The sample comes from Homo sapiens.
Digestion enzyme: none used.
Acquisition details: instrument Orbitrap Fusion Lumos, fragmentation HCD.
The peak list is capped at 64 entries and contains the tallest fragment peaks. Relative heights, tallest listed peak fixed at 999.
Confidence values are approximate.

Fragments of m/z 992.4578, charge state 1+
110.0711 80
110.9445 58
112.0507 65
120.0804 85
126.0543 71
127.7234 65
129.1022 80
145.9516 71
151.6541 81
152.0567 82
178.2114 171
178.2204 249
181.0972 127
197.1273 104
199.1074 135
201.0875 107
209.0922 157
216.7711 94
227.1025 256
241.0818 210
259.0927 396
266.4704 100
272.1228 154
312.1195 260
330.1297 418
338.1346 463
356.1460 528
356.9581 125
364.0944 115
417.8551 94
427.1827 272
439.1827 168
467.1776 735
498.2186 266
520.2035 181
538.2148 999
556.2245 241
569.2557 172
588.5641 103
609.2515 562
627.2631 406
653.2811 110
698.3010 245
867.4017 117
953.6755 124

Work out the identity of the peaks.
227.1025 [b2+]; 356.1460 [b3+]; 556.2245 [b5+]; 627.2631 [b6+]; 698.3010 [b7+]; 467.1776 [b4-H2O+]; 538.2148 [b5-H2O+]; 609.2515 [b6-H2O+]; 199.1074 [a2+]; 201.0875 [int. EA]; 241.0818 [int. EE-H2O]; 259.0927 [int. EE]; 272.1228 [int. EAA]; 312.1195 [int. EEA-H2O]; 330.1297 [int. EEA]; 427.1827 [int. PEEA]; 498.2186 [int. PEEAA]; 569.2557 [int. PEEAAA]

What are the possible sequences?
EPEEAAALY
Confidence: confident

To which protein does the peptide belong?
Acylamino-acid-releasing enzyme (APEH, P13798), residues 9 to 17.

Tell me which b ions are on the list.
b2, b3, b5, b6 and b7.

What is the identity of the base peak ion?
For m/z 538.2148, the assignment is b5-H2O+: the first 5 residues (EPEEA), charge 1+ after loss of water.

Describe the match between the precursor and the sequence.
The mass error is +0.7 ppm, as the calculated m/z is 992.4571.